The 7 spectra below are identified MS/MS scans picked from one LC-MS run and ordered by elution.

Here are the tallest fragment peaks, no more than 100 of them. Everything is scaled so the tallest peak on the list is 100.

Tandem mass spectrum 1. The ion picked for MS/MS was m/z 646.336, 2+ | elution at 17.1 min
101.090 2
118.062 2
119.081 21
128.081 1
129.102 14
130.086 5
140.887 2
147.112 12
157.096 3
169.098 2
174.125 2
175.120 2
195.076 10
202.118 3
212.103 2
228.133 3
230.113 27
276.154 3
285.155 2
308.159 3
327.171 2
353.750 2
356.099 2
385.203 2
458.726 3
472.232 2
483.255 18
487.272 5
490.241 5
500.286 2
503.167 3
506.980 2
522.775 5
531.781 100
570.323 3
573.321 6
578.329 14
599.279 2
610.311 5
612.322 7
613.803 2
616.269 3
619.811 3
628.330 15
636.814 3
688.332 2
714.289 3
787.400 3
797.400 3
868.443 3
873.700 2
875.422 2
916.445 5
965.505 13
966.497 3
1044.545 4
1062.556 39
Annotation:
mz,ion
147.112,y1 +K
276.154,y2 +E
573.321,y5 +PTV
868.443,y8 +ASH
965.505,y9 +P
483.255,y9++
1062.556,y10 +P
531.781,y10++
230.113,b2 +TQ
327.171,b3 +P
129.102,y1-H2O
130.086,y1-NH3
1044.545,y10-H2O
522.775,y10-H2O++
212.103,b2-H2O
202.118,a2
169.098,internal PA
490.241,internal PPASH
Peptide: TQPPASHPTVEK
Estimated probability: 99%
Could also be: nothing close
Bonds covered: 6 of 11 | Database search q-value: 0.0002

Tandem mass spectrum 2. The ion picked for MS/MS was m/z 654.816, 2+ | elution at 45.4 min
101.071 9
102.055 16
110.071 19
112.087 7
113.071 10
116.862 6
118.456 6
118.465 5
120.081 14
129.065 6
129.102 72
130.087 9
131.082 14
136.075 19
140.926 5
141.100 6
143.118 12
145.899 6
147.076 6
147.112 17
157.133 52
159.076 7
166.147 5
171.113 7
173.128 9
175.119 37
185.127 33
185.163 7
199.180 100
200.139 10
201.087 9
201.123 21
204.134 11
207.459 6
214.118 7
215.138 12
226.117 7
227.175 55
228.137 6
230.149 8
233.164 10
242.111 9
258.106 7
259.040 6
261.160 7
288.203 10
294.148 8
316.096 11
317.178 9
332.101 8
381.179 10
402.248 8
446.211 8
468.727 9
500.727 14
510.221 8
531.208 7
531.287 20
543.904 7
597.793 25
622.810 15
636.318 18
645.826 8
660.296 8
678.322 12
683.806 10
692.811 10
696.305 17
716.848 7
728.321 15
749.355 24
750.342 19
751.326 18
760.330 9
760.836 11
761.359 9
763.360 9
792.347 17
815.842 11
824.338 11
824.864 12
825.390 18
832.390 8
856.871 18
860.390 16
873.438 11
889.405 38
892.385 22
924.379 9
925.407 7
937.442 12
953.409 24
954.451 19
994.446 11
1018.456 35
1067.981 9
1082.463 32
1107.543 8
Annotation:
mz,ion
175.119,y1 +R
288.203,y2 +L
402.248,y3 +N
531.287,y4 +E
678.322,y5 +M(ox)
749.355,y6 +A
953.409,y8 +GM(ox)
1082.463,y9 +E
227.175,b2 +LL
1018.456,y9-CH4SO
760.330,b7-H2O
199.180,a2
102.055,immonium E
112.087,immonium R-NH3
Peptide: LLEGM(ox)AM(ox)ENLR
Estimated probability: 99%
Could also be: nothing close
Bonds covered: 8 of 10 | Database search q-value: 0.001

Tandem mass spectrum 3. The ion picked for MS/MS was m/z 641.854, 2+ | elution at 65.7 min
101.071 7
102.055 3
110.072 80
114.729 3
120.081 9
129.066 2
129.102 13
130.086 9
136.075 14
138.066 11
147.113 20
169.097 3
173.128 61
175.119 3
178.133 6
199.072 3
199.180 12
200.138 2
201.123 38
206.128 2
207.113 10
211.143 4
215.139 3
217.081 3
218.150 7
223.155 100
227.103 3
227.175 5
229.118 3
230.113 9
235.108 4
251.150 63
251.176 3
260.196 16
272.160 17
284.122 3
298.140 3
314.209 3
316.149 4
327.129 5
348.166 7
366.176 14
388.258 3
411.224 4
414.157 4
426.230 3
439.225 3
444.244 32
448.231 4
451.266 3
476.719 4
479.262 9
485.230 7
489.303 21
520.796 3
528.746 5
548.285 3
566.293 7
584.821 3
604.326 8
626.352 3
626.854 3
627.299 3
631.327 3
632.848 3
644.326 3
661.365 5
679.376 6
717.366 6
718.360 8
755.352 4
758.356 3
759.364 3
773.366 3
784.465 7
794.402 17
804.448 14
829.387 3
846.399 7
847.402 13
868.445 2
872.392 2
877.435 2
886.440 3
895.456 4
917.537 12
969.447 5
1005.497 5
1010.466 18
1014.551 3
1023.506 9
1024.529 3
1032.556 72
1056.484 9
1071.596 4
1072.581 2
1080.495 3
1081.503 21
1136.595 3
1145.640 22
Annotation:
mz,ion
147.113,y1 +K
260.196,y2 +I
388.258,y3 +Q
489.303,y4 +T
604.326,y5 +D
804.448,y7 +SI
917.537,y8 +L
1032.556,y9 +D
1145.640,y10 +I
251.150,b2 +HI
366.176,b3 +D
479.262,b4 +L
566.293,b5 +S
679.376,b6 +I
794.402,b7 +D
895.456,b8 +T
448.231,b8++
1023.506,b9 +Q
1136.595,b10 +I
129.102,y1-H2O
130.086,y1-NH3
1014.551,y9-H2O
348.166,b3-H2O
548.285,b5-H2O
661.365,b6-H2O
877.435,b8-H2O
439.225,b8-H2O++
1005.497,b9-H2O
223.155,a2
451.266,a4
632.848,precursor-H2O++
173.128,internal LS-CO
199.072,internal DT-H2O
201.123,internal LS
217.081,internal DT
229.118,internal ID
230.113,internal TQ
298.140,internal DLS-H2O
314.209,internal LSI
316.149,internal DLS
101.071,immonium Q
110.072,immonium H
Peptide: HIDLSIDTQIK
Estimated probability: 99%
Could also be: nothing close
Bonds covered: 10 of 10 | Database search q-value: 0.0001

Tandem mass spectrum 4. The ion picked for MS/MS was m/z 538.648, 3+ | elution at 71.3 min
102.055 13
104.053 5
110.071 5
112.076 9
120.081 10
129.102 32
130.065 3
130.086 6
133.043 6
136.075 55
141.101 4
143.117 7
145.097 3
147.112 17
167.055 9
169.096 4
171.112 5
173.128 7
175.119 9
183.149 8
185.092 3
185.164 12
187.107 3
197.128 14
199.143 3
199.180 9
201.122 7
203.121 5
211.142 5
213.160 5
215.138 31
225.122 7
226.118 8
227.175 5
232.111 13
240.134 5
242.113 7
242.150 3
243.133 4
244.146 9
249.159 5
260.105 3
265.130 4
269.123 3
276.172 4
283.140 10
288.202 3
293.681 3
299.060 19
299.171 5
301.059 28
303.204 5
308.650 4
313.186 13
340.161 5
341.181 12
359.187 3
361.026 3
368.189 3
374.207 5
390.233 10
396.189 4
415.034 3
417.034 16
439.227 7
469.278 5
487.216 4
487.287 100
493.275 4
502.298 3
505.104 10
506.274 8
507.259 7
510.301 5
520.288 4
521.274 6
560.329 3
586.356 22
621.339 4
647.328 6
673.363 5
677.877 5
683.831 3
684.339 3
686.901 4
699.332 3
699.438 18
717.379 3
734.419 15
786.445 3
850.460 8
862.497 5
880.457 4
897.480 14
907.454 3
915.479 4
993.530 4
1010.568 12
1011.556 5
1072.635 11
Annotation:
mz,ion
147.112,y1 +K
303.204,y3 +GV
390.233,y4 +S
487.287,y5 +P
244.146,y5++
586.356,y6 +V
293.681,y6++
699.438,y7 +L
862.497,y8 +Y
1072.635,y10 +PL
243.133,b2 +EL
915.479,b8
734.419,b14++
129.102,y1-H2O
130.086,y1-NH3
187.107,y4-NH3++
469.278,y5-H2O
225.122,b2-H2O
396.189,b4-H2O
621.339,b6-H2O
897.480,b8-H2O
1010.568,b9-H2O
1011.556,b9-NH3
506.274,b9-NH3++
102.055,a1
215.138,a2
143.117,internal LG-CO
171.112,internal LG
183.149,internal PL-CO
185.092,internal PS
185.164,internal LV-CO
197.128,internal VP
211.142,internal PL
213.160,internal LV
242.113,internal PSG
341.181,internal VPSG
374.207,internal PLY
502.298,internal KPLY
136.075,immonium Y
Peptide: ELGNKPLYLVPSGVK
Estimated probability: 99%
Could also be: nothing close
Bonds covered: 9 of 14 | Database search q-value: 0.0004

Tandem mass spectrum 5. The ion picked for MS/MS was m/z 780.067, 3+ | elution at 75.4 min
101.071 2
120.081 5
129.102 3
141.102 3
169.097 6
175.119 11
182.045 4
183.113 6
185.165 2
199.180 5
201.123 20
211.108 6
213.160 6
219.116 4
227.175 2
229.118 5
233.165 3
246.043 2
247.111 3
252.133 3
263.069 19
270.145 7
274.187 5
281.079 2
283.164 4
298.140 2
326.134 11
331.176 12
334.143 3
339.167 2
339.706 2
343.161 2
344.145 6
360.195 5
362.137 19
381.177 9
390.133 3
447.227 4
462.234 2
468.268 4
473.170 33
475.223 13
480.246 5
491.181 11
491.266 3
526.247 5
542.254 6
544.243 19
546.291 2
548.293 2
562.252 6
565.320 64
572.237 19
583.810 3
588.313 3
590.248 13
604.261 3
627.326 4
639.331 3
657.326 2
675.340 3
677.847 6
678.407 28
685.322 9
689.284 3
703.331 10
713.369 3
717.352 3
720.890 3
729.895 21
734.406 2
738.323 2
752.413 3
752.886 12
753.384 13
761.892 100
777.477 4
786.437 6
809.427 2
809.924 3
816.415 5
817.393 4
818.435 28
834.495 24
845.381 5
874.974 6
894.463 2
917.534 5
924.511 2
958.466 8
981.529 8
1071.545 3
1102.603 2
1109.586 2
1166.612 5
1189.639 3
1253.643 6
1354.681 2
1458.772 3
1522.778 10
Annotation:
mz,ion
175.119,y1 +R
274.187,y2 +V
468.268,y4 +GH
565.320,y5 +P
283.164,y5++
678.407,y6 +L
339.706,y6++
777.477,y7 +V
834.495,y8 +G
981.529,y9 +M(ox)
491.266,y9++
1109.586,y10 +Q
1166.612,y11 +G
583.810,y11++
1253.643,y12 +S
627.326,y12++
1354.681,y13 +T
677.847,y13++
713.369,y14++ +A
1522.778,y15 +P
761.892,y15++
818.435,y16++ +I
874.974,y17++ +I
924.511,y18++ +V
229.118,b2 +EV
344.145,b3 +D
491.181,b4 +M(ox)
590.248,b5 +V
703.331,b6 +I
816.415,b7 +I
548.293,y5-NH3
917.534,y9-CH4SO
1189.639,y12-CH4SO
1458.772,y15-CH4SO
729.895,y15-CH4SO++
752.886,y15-H2O++
753.384,y15-NH3++
786.437,y16-CH4SO++
809.427,y16-H2O++
809.924,y16-NH3++
211.108,b2-H2O
326.134,b3-H2O
473.170,b4-H2O
526.247,b5-CH4SO
572.237,b5-H2O
639.331,b6-CH4SO
685.322,b6-H2O
752.413,b7-CH4SO
201.123,a2
562.252,a5
675.340,a6
141.102,internal PA-CO
169.097,internal PA
185.165,internal VI-CO
199.180,internal II-CO
213.160,internal VI
219.116,internal M(ox)V-CO
227.175,internal II
247.111,internal M(ox)V
252.133,internal PAT-H2O
263.069,internal DM(ox)
270.145,internal PAT
360.195,internal M(ox)VI
362.137,internal VDM(ox)
475.223,internal DM(ox)VI
542.254,internal PATSGQ
101.071,immonium Q
Peptide: EVDM(ox)VIIPATSGQM(ox)GVLPGHVR
Estimated probability: 99%
Could also be: nothing close
Bonds covered: 19 of 21 | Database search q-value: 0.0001

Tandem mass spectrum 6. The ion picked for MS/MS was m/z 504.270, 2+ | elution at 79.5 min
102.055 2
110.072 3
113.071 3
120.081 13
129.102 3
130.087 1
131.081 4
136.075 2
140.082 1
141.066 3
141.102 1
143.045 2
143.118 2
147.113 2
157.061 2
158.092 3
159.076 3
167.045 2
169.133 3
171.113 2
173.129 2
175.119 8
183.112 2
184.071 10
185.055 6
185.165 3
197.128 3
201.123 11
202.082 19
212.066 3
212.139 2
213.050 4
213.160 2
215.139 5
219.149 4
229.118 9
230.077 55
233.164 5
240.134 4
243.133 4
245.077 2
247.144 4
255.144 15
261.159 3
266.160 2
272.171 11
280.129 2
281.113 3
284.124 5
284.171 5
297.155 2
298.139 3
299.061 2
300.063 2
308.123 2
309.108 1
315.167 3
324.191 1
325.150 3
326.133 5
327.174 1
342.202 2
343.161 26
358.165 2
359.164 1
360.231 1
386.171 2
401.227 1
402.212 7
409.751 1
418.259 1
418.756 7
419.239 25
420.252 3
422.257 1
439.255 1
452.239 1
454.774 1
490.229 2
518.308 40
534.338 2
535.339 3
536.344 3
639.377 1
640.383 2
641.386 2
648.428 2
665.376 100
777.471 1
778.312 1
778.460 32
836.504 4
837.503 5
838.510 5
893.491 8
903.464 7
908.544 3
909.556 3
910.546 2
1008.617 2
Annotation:
mz,ion
175.119,y1 +R
272.171,y2 +P
419.239,y3 +F
518.308,y4 +V
665.376,y5 +F
778.460,y6 +I
893.491,y7 +D
230.077,b2 +ND
343.161,b3 +I
490.229,b4 +F
158.092,y1-NH3
255.144,y2-NH3
401.227,y3-H2O
402.212,y3-NH3
212.066,b2-H2O
213.050,b2-NH3
325.150,b3-H2O
326.133,b3-NH3
202.082,a2
315.167,a3
201.123,internal DI-CO
219.149,internal FV-CO
229.118,internal DI
233.164,internal IF-CO
247.144,internal FV
261.159,internal IF
120.081,immonium F
Peptide: NDIFVFPR
Estimated probability: 99%
Could also be: nothing close
Bonds covered: 7 of 7 | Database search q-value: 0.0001

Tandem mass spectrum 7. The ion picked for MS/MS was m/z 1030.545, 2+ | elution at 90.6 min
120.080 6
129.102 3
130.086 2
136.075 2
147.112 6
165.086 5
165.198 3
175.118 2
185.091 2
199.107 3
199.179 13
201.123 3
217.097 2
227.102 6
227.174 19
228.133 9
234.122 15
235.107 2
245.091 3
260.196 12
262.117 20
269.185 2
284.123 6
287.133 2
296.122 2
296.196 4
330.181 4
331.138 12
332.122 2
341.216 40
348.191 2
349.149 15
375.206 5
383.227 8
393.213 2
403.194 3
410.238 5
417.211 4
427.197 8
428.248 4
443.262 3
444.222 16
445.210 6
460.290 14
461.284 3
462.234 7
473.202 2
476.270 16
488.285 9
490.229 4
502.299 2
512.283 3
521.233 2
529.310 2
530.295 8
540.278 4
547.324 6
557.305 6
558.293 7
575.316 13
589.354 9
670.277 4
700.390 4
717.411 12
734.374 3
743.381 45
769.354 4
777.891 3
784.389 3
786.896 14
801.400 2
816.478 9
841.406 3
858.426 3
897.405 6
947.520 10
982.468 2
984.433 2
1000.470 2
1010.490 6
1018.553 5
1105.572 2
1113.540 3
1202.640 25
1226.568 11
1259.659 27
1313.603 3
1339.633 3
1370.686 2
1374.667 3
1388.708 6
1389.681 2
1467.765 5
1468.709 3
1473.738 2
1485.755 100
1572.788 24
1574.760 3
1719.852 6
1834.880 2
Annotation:
mz,ion
147.112,y1 +K
260.196,y2 +L
476.270,y4 +TD
589.354,y5 +I
717.411,y6 +Q
816.478,y7 +V
947.520,y8 +M
1018.553,y9 +A
1202.640,y11 +PS
1259.659,y12 +G
1388.708,y13 +E
1485.755,y14 +P
743.381,y14++
1572.788,y15 +S
786.896,y15++
1719.852,y16 +F
227.174,b2 +LL
341.216,b3 +N
488.285,b4 +F
575.316,b5 +S
858.426,b8 +PEG
129.102,y1-H2O
130.086,y1-NH3
700.390,y6-NH3
1370.686,y13-H2O
734.374,y14-H2O++
777.891,y15-H2O++
557.305,b5-H2O
558.293,b5-NH3
784.389,b7-NH3
841.406,b8-NH3
199.179,a2
460.290,a4
547.324,a5
185.091,internal SP
199.107,internal PE-CO
217.097,internal FS-H2O
227.102,internal PE
228.133,internal LN
234.122,internal NF-CO
235.107,internal FS
262.117,internal NF
284.123,internal PEG
331.138,internal NFS-H2O
349.149,internal NFS
462.234,internal LNFS
120.080,immonium F
Peptide: LLNFSPEGPSAMVQITDLK
Estimated probability: 99%
Could also be: nothing close
Bonds covered: 15 of 18 | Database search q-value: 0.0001

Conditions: Organism of origin: Marchantia polymorpha. Digestion enzyme: trypsin. Spectra were recorded on Q Exactive Plus using HCD fragmentation.